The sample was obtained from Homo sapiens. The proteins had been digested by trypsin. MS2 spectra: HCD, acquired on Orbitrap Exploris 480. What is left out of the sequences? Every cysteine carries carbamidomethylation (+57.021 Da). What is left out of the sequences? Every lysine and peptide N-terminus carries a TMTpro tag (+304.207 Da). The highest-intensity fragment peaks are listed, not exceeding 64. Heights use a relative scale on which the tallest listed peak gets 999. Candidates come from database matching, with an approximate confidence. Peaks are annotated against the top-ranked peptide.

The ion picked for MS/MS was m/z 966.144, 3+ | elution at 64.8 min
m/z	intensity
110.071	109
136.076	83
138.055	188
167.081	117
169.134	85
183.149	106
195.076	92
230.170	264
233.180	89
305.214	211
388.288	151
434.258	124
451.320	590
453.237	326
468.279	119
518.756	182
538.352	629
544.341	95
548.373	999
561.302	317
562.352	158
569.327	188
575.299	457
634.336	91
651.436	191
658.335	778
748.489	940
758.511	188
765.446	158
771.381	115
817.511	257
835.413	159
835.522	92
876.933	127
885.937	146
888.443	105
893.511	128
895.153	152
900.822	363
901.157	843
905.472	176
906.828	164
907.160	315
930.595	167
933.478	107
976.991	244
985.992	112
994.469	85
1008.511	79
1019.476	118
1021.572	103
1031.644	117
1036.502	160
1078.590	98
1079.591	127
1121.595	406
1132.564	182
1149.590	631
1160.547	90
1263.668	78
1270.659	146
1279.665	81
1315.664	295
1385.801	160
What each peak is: 451.320 y1 +K | 538.352 y2 +S | 651.436 y3 +L | 748.489 y4 +P | 434.258 b1 +E | 634.336 b3 +AE | 905.472 b5 +RD | 453.237 b5++ | 1036.502 b6 +M | 518.756 b6++ | 1149.590 b7 +L | 575.299 b7++ | 817.511 y5-H3PO4 | 930.595 y6-H3PO4 | 1031.644 y7-H3PO4 | 1385.801 y10-H3PO4 | 888.443 b5-NH3 | 1019.476 b6-NH3 | 1132.564 b7-NH3 | 1315.664 b9-H3PO4 | 658.335 b9-H3PO4++ | 771.381 b11-H3PO4++ | 835.413 b12-H3PO4++ | 885.937 b13-H3PO4++ | 1008.511 a6 | 1121.595 a7 | 933.478 precursor-H3PO4+++ | 305.214 intact tag
Proposed peptides: {"EAERDMLPS[Phospho]PEQTLS[Phospho]PLSK": "99%"}
PTMs: phosphorylation on S9 and phosphorylation on S15 | Elemental formula: C106[13C]14H202N26[15N]4O45P2S | Calculated monoisotopic mass: 2895.3987 Da | Share of listed intensity explained: 54% | Species: Homo sapiens | Measured neutral mass: 2895.410 Da
Probably mixed in: YTPVQQGPVGVNVTYGGDPIPK [z=3] - 548.373 y2 | 569.327 b2 | 758.511 y4 | 765.446 b4 | 893.511 b5 | 1078.590 b7